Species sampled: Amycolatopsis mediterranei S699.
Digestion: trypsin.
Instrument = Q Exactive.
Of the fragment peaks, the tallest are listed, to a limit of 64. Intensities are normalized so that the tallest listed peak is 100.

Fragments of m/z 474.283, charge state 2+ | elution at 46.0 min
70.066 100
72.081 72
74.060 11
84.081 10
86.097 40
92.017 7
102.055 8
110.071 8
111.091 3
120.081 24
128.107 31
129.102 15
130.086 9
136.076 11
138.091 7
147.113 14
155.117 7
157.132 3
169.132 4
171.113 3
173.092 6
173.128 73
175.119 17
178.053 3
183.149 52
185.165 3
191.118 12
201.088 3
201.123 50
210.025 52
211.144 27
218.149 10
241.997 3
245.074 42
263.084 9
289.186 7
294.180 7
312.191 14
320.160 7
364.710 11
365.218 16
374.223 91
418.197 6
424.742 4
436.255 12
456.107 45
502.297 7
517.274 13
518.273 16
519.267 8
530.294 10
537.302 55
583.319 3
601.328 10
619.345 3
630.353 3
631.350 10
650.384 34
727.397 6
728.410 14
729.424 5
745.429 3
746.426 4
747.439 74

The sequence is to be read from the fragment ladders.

The precursor at m/z 474.283 with charge 2+ has a neutral mass of 946.551 Da.

y series from the C-terminal end, starting value H2O + H+ (19.018):
y1 147.113: +128.095 = K
y2 218.149: +71.036 = A
y3 289.186: +71.037 = A
y4 436.255: +147.069 = F
y5 537.302: +101.047 = T
y6 650.384: +113.082 = L/I
y7 747.439: +97.055 = P
From the last y ion to the whole peptide (MH+): 200.12 = a gap that may be L/I + S, or T + V (this step gives no order)

These steps get as far as {200.12}PLTFAAK, leaving the gaps open. I and L are not distinguished.

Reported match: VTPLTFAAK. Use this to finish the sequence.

200.12 = VT (calculated 200.116)
Whole peptide: calculated 946.549 Da, measured 946.551.

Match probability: 0.99
Explained peaks:
  70.066 imm P
  72.081 imm V
  74.060 imm T
  84.081 imm K-NH3
  86.097 imm L/I
  120.081 imm F
  129.102 y1-H2O
  130.086 y1-NH3
  147.113 y1
  173.128 a2
  183.149 int(PL-CO)
  201.123 b2
  211.144 int(PL)
  218.149 y2
  289.186 y3
  294.180 int(TPL-H2O)
  312.191 int(TPL)
  320.160 int(TFA)
  365.218 y7-H2O(2+)
  374.223 y7(2+)
  436.255 y4
  530.294 int(PLTFA)
  537.302 y5
  650.384 y6
  729.424 y7-H2O
  747.439 y7